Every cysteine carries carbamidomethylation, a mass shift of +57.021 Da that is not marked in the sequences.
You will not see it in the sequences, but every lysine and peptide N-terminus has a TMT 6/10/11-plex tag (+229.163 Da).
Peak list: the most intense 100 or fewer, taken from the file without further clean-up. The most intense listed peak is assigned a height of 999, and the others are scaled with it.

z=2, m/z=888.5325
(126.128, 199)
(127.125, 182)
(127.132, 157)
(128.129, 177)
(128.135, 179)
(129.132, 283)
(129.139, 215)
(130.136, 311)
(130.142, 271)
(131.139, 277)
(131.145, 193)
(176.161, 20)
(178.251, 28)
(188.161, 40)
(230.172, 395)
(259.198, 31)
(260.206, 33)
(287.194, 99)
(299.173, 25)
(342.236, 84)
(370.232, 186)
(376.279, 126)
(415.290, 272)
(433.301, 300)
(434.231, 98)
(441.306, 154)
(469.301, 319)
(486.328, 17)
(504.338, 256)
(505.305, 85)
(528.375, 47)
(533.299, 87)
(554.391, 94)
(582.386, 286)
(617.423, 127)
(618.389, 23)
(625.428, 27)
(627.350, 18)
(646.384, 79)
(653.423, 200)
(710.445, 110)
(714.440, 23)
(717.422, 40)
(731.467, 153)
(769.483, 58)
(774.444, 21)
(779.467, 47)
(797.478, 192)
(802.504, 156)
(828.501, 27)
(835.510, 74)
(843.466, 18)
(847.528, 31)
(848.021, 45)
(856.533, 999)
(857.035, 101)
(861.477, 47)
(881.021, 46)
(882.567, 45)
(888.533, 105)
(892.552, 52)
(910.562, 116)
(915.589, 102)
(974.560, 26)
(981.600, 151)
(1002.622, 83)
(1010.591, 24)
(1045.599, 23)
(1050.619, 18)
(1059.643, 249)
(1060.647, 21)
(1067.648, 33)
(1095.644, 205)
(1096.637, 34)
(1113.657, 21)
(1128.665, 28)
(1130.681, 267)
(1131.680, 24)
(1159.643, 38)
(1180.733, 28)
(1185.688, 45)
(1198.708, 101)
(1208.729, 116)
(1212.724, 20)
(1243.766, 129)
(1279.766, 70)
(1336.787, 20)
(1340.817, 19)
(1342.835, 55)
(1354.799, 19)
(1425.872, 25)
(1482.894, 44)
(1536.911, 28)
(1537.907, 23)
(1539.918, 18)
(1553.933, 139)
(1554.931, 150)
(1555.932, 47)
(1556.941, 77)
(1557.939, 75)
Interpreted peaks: 126.13 -> tag reporter, 127.13 -> tag reporter, 127.13 -> tag reporter, 128.13 -> tag reporter, 128.14 -> tag reporter, 129.13 -> tag reporter, 129.14 -> tag reporter, 130.14 -> tag reporter, 130.14 -> tag reporter, 131.14 -> tag reporter, 131.15 -> tag reporter, 230.17 -> tag ion, 259.20 -> a1, 287.19 -> b1, 299.17 -> internal-LAN, 370.23 -> b2-CH4SO, 376.28 -> y1, 415.29 -> y2-H2O, 433.30 -> y2, 434.23 -> b2, 469.30 -> b3-CH4SO, 486.33 -> y3-H2O, 504.34 -> y3, 505.31 -> a3, 533.30 -> b3, 582.39 -> b4-CH4SO, 617.42 -> y4, 618.39 -> a4, 646.38 -> b4, 653.42 -> b5-CH4SO, 710.45 -> b6-CH4SO, 714.44 -> y5-NH3, 717.42 -> b5, 731.47 -> y5, 774.44 -> b6, 797.48 -> b7-CH4SO, 802.50 -> y6, 843.47 -> b7-H2O, 856.53 -> p-CH4SO^2+, 857.04 -> p-CH4SO^2+ isotope, 861.48 -> b7, 888.53 -> p^2+, 910.56 -> b8-CH4SO, 915.59 -> y7, 974.56 -> b8, 981.60 -> b9-CH4SO, 1002.62 -> y8, 1045.60 -> b9, 1059.64 -> y9, 1060.65 -> y9 isotope, 1095.64 -> b10-CH4SO, 1113.66 -> y10-NH3, 1130.68 -> y10, 1131.68 -> y10 isotope, 1159.64 -> b10, 1208.73 -> b11-CH4SO, 1243.77 -> y11, 1279.77 -> b12-CH4SO, 1336.79 -> b13-CH4SO, 1342.84 -> y12, 1425.87 -> y13-CH4SO
Candidates:
1) GM[Oxidation]VIAGSLANLAGK: firm
Modified residues: oxidation on M2 | Intensity explained: 83% | Cleavages seen: 13 of 13 | Organism: Desulfitobacterium hafniense | Neutral mass: 1775.050 Da

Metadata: Organism of origin: Desulfitobacterium hafniense DCB-2. Sample conditions: strain: DCB-2; material: cells; extract: OFF-Gel peptide fraction; fraction: 12. Protein digestion was performed with trypsin. MS/MS on Orbitrap Fusion Lumos, fragmentation by HCD.